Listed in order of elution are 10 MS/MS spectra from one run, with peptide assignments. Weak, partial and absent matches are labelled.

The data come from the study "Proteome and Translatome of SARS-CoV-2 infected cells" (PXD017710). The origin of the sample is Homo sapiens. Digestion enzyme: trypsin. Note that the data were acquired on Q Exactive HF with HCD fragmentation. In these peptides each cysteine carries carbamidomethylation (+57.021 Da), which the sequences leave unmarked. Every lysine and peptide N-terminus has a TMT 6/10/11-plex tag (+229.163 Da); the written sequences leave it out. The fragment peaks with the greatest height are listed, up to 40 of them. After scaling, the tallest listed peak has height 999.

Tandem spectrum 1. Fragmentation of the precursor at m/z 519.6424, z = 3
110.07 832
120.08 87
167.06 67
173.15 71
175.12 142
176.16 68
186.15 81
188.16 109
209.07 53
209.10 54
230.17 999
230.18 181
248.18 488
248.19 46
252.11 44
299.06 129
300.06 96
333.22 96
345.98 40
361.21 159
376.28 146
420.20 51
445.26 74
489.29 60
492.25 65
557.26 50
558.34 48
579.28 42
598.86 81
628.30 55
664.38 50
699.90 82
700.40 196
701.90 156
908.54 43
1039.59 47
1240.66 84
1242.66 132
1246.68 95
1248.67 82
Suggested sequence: MMSTGSKK
ID confidence: high, 90%
Interpreted peaks:
110.07 832 unassigned
120.08 87 unassigned
167.06 67 unassigned
173.15 71 unassigned
175.12 142 unassigned
176.16 68 unassigned
186.15 81 unassigned
188.16 109 unassigned
209.07 53 unassigned
209.10 54 unassigned
230.17 999 cleaved tag
230.18 181 unassigned
248.18 488 unassigned
248.19 46 unassigned
252.11 44 unassigned
299.06 129 unassigned
300.06 96 unassigned
333.22 96 a1
345.98 40 unassigned
361.21 159 b1
376.28 146 y1
420.20 51 unassigned
445.26 74 unassigned
489.29 60 unassigned
492.25 65 b2
557.26 50 unassigned
558.34 48 unassigned
579.28 42 b3
598.86 81 y7^2
628.30 55 unassigned
664.38 50 unassigned
699.90 82 unassigned
700.40 196 unassigned
701.90 156 unassigned
908.54 43 unassigned
1039.59 47 unassigned
1240.66 84 unassigned
1242.66 132 unassigned
1246.68 95 unassigned
1248.67 82 unassigned

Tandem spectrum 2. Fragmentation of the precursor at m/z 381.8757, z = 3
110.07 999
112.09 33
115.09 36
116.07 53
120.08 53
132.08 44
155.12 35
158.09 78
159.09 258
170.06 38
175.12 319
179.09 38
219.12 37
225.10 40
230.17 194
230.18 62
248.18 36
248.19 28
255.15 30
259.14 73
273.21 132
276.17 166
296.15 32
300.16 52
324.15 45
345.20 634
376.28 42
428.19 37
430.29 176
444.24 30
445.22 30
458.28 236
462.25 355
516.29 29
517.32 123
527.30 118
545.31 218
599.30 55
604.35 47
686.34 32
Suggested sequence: DLSHWTR
ID confidence: very high, 99%
Interpreted peaks:
110.07 999 imm. H
112.09 33 imm. R-NH3
115.09 36 unassigned
116.07 53 unassigned
120.08 53 unassigned
132.08 44 unassigned
155.12 35 unassigned
158.09 78 y1-NH3
159.09 258 imm. W
170.06 38 unassigned
175.12 319 y1
179.09 38 unassigned
219.12 37 unassigned
225.10 40 SH internal
230.17 194 cleaved tag
230.18 62 unassigned
248.18 36 unassigned
248.19 28 unassigned
255.15 30 unassigned
259.14 73 y2-NH3
273.21 132 unassigned
276.17 166 y2
296.15 32 HW-CO internal
300.16 52 y4^2
324.15 45 HW internal
345.20 634 b1
376.28 42 unassigned
428.19 37 unassigned
430.29 176 a2
444.24 30 y3-H2O
445.22 30 y3-NH3
458.28 236 b2
462.25 355 y3
516.29 29 unassigned
517.32 123 a3
527.30 118 b3-H2O
545.31 218 b3
599.30 55 y4
604.35 47 unassigned
686.34 32 y5

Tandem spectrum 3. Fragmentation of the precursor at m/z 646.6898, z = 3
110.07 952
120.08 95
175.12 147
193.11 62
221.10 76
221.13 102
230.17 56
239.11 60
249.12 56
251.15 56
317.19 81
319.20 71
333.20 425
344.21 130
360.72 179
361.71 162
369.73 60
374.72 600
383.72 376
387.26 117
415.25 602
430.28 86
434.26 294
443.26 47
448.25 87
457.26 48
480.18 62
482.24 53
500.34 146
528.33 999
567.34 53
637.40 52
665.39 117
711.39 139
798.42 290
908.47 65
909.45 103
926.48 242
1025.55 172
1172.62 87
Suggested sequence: NAIHTFVQSGSHLAAR
ID confidence: very high, 99%
Interpreted peaks:
110.07 952 imm. H
120.08 95 imm. F
175.12 147 y1
193.11 62 unassigned
221.10 76 HT-H2O internal
221.13 102 TF-CO internal
230.17 56 cleaved tag
239.11 60 HT internal
249.12 56 TF internal
251.15 56 IH internal
317.19 81 y3
319.20 71 unassigned
333.20 425 b4^2
344.21 130 b1
360.72 179 unassigned
361.71 162 unassigned
369.73 60 unassigned
374.72 600 b5-H2O^2
383.72 376 b5^2
387.26 117 a2
415.25 602 b2
430.28 86 y4
434.26 294 unassigned
443.26 47 unassigned
448.25 87 b6-H2O^2
457.26 48 b6^2
480.18 62 unassigned
482.24 53 unassigned
500.34 146 a3
528.33 999 b3
567.34 53 y5
637.40 52 a4
665.39 117 b4
711.39 139 y7
798.42 290 y8
908.47 65 y9-H2O
909.45 103 y9-NH3
926.48 242 y9
1025.55 172 y10
1172.62 87 y11

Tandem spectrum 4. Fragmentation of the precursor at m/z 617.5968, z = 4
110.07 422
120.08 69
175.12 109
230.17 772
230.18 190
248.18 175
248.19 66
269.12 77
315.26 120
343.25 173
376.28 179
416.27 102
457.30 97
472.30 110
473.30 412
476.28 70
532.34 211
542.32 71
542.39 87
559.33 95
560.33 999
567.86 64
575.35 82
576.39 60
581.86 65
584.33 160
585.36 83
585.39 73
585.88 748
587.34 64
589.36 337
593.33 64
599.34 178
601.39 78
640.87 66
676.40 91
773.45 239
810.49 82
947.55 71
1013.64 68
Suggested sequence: VSPPLSHHTLPNGQPTVLTSR
ID confidence: high, 90%
Interpreted peaks:
110.07 422 imm. H
120.08 69 unassigned
175.12 109 y1
230.17 772 cleaved tag
230.18 190 unassigned
248.18 175 unassigned
248.19 66 unassigned
269.12 77 PNG internal
315.26 120 unassigned
343.25 173 unassigned
376.28 179 unassigned
416.27 102 b2
457.30 97 unassigned
472.30 110 unassigned
473.30 412 unassigned
476.28 70 y4
532.34 211 unassigned
542.32 71 unassigned
542.39 87 unassigned
559.33 95 unassigned
560.33 999 unassigned
567.86 64 unassigned
575.35 82 y5
576.39 60 unassigned
581.86 65 unassigned
584.33 160 b9-H2O^2
585.36 83 unassigned
585.39 73 unassigned
585.88 748 unassigned
587.34 64 unassigned
589.36 337 unassigned
593.33 64 b9^2
599.34 178 PTVLTS internal
601.39 78 unassigned
640.87 66 b10-H2O^2
676.40 91 y6
773.45 239 y7
810.49 82 b6
947.55 71 b7
1013.64 68 unassigned

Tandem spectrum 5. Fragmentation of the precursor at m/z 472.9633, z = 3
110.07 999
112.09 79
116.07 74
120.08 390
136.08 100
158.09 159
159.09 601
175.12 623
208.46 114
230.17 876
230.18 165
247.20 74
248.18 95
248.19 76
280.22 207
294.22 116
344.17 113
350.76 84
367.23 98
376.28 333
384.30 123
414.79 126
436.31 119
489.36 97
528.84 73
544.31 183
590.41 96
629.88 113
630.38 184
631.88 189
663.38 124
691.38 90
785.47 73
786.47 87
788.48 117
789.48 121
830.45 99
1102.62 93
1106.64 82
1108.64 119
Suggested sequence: KIQEVWR
ID confidence: low, 45%
Close rivals: KLQDLWR [very low, 25%]
The fragments do not clearly separate these candidates.
Interpreted peaks (top candidate):
110.07 999 unassigned
112.09 79 imm. R-NH3
116.07 74 unassigned
120.08 390 unassigned
136.08 100 unassigned
158.09 159 y1-NH3
159.09 601 imm. W
175.12 623 y1
208.46 114 unassigned
230.17 876 cleaved tag
230.18 165 unassigned
247.20 74 unassigned
248.18 95 unassigned
248.19 76 unassigned
280.22 207 unassigned
294.22 116 b1^2
344.17 113 y2-NH3
350.76 84 b2^2
367.23 98 unassigned
376.28 333 unassigned
384.30 123 unassigned
414.79 126 b3^2
436.31 119 unassigned
489.36 97 unassigned
528.84 73 b5^2
544.31 183 unassigned
590.41 96 unassigned
629.88 113 unassigned
630.38 184 unassigned
631.88 189 unassigned
663.38 124 unassigned
691.38 90 unassigned
785.47 73 unassigned
786.47 87 unassigned
788.48 117 unassigned
789.48 121 unassigned
830.45 99 y6
1102.62 93 unassigned
1106.64 82 unassigned
1108.64 119 unassigned

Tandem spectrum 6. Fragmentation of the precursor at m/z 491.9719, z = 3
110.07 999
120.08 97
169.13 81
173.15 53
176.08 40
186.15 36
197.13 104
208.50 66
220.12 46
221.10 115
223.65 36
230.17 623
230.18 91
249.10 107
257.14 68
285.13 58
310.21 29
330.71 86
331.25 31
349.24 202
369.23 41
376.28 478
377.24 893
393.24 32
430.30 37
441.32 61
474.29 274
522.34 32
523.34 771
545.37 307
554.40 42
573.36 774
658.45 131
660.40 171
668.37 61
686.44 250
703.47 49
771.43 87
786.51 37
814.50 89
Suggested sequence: FPVIQHFK
ID confidence: very high, 99%
Interpreted peaks:
110.07 999 imm. H
120.08 97 imm. F
169.13 81 PV-CO internal
173.15 53 unassigned
176.08 40 unassigned
186.15 36 unassigned
197.13 104 PV internal
208.50 66 unassigned
220.12 46 unassigned
221.10 115 unassigned
223.65 36 unassigned
230.17 623 cleaved tag
230.18 91 unassigned
249.10 107 unassigned
257.14 68 HF-CO internal
285.13 58 HF internal
310.21 29 PVI internal
330.71 86 y3^2
331.25 31 unassigned
349.24 202 a1
369.23 41 unassigned
376.28 478 y1
377.24 893 b1
393.24 32 unassigned
430.30 37 unassigned
441.32 61 unassigned
474.29 274 b2
522.34 32 unassigned
523.34 771 y2
545.37 307 a3
554.40 42 unassigned
573.36 774 b3
658.45 131 a4
660.40 171 y3
668.37 61 unassigned
686.44 250 b4
703.47 49 unassigned
771.43 87 y4-NH3
786.51 37 a5
814.50 89 b5

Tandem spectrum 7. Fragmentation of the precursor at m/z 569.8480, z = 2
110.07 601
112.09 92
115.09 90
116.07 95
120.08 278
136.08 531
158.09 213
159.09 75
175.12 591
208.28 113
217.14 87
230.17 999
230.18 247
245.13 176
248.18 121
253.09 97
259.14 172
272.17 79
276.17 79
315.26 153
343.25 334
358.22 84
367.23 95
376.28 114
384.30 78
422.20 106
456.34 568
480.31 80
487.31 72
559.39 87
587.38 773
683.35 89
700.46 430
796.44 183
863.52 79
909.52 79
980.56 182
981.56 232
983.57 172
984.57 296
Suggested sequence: LLMLYTR
ID confidence: very high, 99%
Interpreted peaks:
110.07 601 unassigned
112.09 92 imm. R-NH3
115.09 90 unassigned
116.07 95 unassigned
120.08 278 unassigned
136.08 531 imm. Y
158.09 213 y1-NH3
159.09 75 unassigned
175.12 591 y1
208.28 113 unassigned
217.14 87 LM-CO internal
230.17 999 cleaved tag
230.18 247 unassigned
245.13 176 LM internal
248.18 121 unassigned
253.09 97 unassigned
259.14 172 y2-NH3
272.17 79 unassigned
276.17 79 y2
315.26 153 a1
343.25 334 b1
358.22 84 LML internal
367.23 95 unassigned
376.28 114 unassigned
384.30 78 unassigned
422.20 106 y3-NH3
456.34 568 b2
480.31 80 unassigned
487.31 72 unassigned
559.39 87 a3
587.38 773 b3
683.35 89 y5
700.46 430 b4
796.44 183 y6
863.52 79 b5
909.52 79 unassigned
980.56 182 unassigned
981.56 232 unassigned
983.57 172 unassigned
984.57 296 unassigned

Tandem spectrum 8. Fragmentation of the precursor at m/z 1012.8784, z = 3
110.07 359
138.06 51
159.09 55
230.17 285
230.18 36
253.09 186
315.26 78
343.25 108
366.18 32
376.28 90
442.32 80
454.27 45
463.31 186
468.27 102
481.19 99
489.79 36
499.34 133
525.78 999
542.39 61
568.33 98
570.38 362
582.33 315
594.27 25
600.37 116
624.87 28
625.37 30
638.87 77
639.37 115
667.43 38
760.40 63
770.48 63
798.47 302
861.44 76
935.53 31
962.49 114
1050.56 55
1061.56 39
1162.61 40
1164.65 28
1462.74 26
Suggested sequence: IVGAPMHDLLLWNNATVTTCHSK
ID confidence: very high, 99%
Interpreted peaks:
110.07 359 imm. H
138.06 51 unassigned
159.09 55 imm. W
230.17 285 cleaved tag
230.18 36 unassigned
253.09 186 HD internal
315.26 78 a1
343.25 108 b1
366.18 32 HDL internal
376.28 90 y1
442.32 80 b2
454.27 45 unassigned
463.31 186 y2
468.27 102 b7^2
481.19 99 PMHD internal
489.79 36 unassigned
499.34 133 b3
525.78 999 b8^2
542.39 61 a4
568.33 98 unassigned
570.38 362 b4
582.33 315 b9^2
594.27 25 PMHDL internal
600.37 116 y3
624.87 28 unassigned
625.37 30 unassigned
638.87 77 b10^2
639.37 115 b10^2 isotope
667.43 38 b5
760.40 63 y4
770.48 63 a6
798.47 302 b6
861.44 76 y5
935.53 31 b7
962.49 114 y6
1050.56 55 b8
1061.56 39 y7
1162.61 40 y8
1164.65 28 unassigned
1462.74 26 unassigned

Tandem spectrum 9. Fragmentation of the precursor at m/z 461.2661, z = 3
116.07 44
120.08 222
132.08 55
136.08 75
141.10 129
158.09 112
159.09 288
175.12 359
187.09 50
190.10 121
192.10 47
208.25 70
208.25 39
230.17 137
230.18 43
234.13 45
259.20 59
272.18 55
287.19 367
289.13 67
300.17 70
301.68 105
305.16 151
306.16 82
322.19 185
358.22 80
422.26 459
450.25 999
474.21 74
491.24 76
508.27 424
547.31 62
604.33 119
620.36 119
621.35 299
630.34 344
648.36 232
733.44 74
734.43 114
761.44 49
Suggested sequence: GYPTLLWFR
ID confidence: very high, 99%
Interpreted peaks:
116.07 44 unassigned
120.08 222 imm. F
132.08 55 unassigned
136.08 75 imm. Y
141.10 129 unassigned
158.09 112 y1-NH3
159.09 288 imm. W
175.12 359 y1
187.09 50 unassigned
190.10 121 unassigned
192.10 47 unassigned
208.25 70 unassigned
208.25 39 unassigned
230.17 137 cleaved tag
230.18 43 unassigned
234.13 45 unassigned
259.20 59 a1
272.18 55 LW-CO internal
287.19 367 b1
289.13 67 unassigned
300.17 70 LW internal
301.68 105 unassigned
305.16 151 y2-NH3
306.16 82 unassigned
322.19 185 y2
358.22 80 unassigned
422.26 459 a2
450.25 999 b2
474.21 74 unassigned
491.24 76 y3-NH3
508.27 424 y3
547.31 62 b3
604.33 119 y4-NH3
620.36 119 a4
621.35 299 y4
630.34 344 b4-H2O
648.36 232 b4
733.44 74 a5
734.43 114 y5
761.44 49 b5

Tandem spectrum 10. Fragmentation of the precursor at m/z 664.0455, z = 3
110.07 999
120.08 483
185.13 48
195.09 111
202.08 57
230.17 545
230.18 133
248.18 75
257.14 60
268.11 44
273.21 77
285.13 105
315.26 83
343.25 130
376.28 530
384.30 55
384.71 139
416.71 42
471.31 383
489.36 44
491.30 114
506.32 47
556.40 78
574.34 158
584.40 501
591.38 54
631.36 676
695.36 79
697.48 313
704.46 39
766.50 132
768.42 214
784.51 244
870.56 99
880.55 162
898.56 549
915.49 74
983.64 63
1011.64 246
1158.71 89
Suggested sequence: LQLLSNLFHGM[Oxidation]DK
ID confidence: very high, 99%
Interpreted peaks:
110.07 999 imm. H
120.08 483 imm. F
185.13 48 unassigned
195.09 111 HG internal
202.08 57 SN internal
230.17 545 cleaved tag
230.18 133 unassigned
248.18 75 unassigned
257.14 60 FH-CO internal
268.11 44 unassigned
273.21 77 unassigned
285.13 105 FH internal
315.26 83 a1
343.25 130 b1
376.28 530 y1
384.30 55 unassigned
384.71 139 y5-CH4SO^2
416.71 42 y5^2
471.31 383 b2
489.36 44 unassigned
491.30 114 y2
506.32 47 unassigned
556.40 78 a3
574.34 158 y3-CH4SO
584.40 501 b3
591.38 54 unassigned
631.36 676 y4-CH4SO
695.36 79 y4
697.48 313 b4
704.46 39 unassigned
766.50 132 b5-H2O
768.42 214 y5-CH4SO
784.51 244 b5
870.56 99 a6
880.55 162 b6-H2O
898.56 549 b6
915.49 74 y6-CH4SO
983.64 63 a7
1011.64 246 b7
1158.71 89 b8